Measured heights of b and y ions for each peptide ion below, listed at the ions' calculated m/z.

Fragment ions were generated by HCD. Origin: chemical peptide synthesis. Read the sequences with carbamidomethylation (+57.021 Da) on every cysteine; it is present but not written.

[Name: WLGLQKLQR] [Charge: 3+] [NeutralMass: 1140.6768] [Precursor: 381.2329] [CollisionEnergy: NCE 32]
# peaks
{175.119, 50} y1,
{208.634, 2} y3^2,
{272.682, 6} y4^2,
{300.171, 5} b2,
{303.178, 49} y2,
{336.711, 8} y5^2,
{357.192, 3} b3,
{393.253, 12} y6^2,
{416.262, 100} y3,
{421.764, 47} y7^2,
{478.306, 21} y8^2,
{544.357, 93} y4,
{672.415, 62} y5,
{785.499, 7} y6,
{842.521, 16} y7

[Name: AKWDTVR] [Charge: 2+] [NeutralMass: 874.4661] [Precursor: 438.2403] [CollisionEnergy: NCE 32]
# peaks
{175.119, 11} y1,
{200.139, 12} b2,
{274.187, 1} y2,
{338.674, 1} y5^2,
{375.235, 21} y3,
{386.219, 4} b3,
{402.722, 10} y6^2,
{490.262, 24} y4,
{501.246, 1} b4,
{602.293, 1} b5,
{676.341, 100} y5,
{701.362, 1} b6,
{804.436, 1} y6

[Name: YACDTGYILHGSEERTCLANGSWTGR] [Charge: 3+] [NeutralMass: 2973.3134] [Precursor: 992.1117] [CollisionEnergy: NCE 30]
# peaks
{175.119, 8} y1,
{235.108, 14} b2,
{395.138, 15} b3,
{510.165, 4} b4,
{689.836, 15} y12^2,
{754.357, 23} y13^2,
{831.298, 5} b7,
{862.394, 16} y15^2,
{890.905, 89} y16^2,
{944.382, 7} b8,
{959.435, 100} y17^2,
{1015.977, 91} y18^2,
{1072.519, 50} y19^2,
{1154.050, 24} y20^2,
{1156.507, 16} b20^2,
{1182.561, 41} y21^2,
{1194.525, 13} b10,
{1233.085, 36} y22^2,
{1290.598, 26} y23^2,
{1370.614, 17} y24^2,
{1372.097, 8} b24^2

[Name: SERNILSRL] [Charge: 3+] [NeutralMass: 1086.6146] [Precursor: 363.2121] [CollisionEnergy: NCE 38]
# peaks
{132.102, 3} y1,
{187.095, 1} b3^2,
{217.082, 5} b2,
{244.117, 1} b4^2,
{288.203, 3} y2,
{373.183, 44} b3,
{375.235, 100} y3,
{436.277, 2} y7^2,
{487.226, 63} b4,
{488.319, 40} y4,
{600.310, 6} b5,
{601.403, 2} y5,
{713.394, 1} b6,
{715.446, 1} y6

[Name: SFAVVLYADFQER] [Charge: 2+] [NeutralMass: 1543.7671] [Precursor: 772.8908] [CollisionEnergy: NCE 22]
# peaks
{175.119, 3} y1,
{235.108, 8} b2,
{304.162, 4} y2,
{306.145, 47} b3,
{405.213, 51} b4,
{432.220, 4} y3,
{504.282, 38} b5,
{579.289, 10} y4,
{617.366, 27} b6,
{620.322, 3} y10^2,
{655.841, 4} y11^2,
{694.315, 23} y5,
{729.375, 4} y12^2,
{765.353, 58} y6,
{780.429, 12} b7,
{851.466, 4} b8,
{928.416, 100} y7,
{1041.500, 87} y8,
{1140.568, 70} y9,
{1239.637, 13} y10,
{1310.674, 9} y11

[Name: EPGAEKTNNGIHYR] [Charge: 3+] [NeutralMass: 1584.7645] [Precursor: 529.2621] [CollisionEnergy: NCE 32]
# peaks
{175.119, 19} y1,
{238.124, 53} y3^2,
{294.666, 6} y4^2,
{323.177, 8} y5^2,
{338.182, 28} y2,
{380.198, 8} y6^2,
{437.220, 3} y7^2,
{475.241, 100} y3,
{487.744, 8} y8^2,
{551.791, 29} y9^2,
{588.325, 18} y4,
{616.313, 26} y10^2,
{645.347, 29} y5,
{651.831, 5} y11^2,
{680.342, 39} y12^2,
{713.346, 4} b7,
{728.868, 3} y13^2,
{759.390, 12} y6,
{873.433, 10} y7,
{974.480, 14} y8

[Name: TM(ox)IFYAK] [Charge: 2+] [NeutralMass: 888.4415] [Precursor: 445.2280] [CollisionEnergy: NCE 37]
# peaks
{147.113, 100} y1,
{218.150, 79} y2,
{249.090, 45} b2,
{362.174, 11} b3,
{381.213, 63} y3,
{528.282, 45} y4,
{641.366, 21} y5,
{788.401, 2} y6

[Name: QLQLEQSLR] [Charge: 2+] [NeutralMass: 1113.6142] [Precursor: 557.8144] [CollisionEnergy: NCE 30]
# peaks
{175.119, 31} y1,
{242.150, 35} b2,
{288.203, 4} y2,
{370.208, 6} b3,
{375.235, 29} y3,
{503.294, 57} y4,
{632.336, 90} y5,
{745.420, 98} y6,
{873.479, 100} y7,
{986.563, 4} y8

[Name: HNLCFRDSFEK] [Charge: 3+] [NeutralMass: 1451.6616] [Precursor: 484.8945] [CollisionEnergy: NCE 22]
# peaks
{147.113, 32} y1,
{252.109, 17} b2,
{276.155, 4} y2,
{365.193, 2} b3,
{414.700, 1} b6^2,
{423.224, 1} y3,
{472.214, 21} b7^2,
{510.256, 9} y4,
{515.730, 8} b8^2,
{525.224, 3} b4,
{544.745, 5} y8^2,
{589.264, 23} b9^2,
{601.287, 33} y9^2,
{625.283, 2} y5,
{653.785, 100} b10^2,
{658.309, 87} y10^2,
{672.292, 1} b5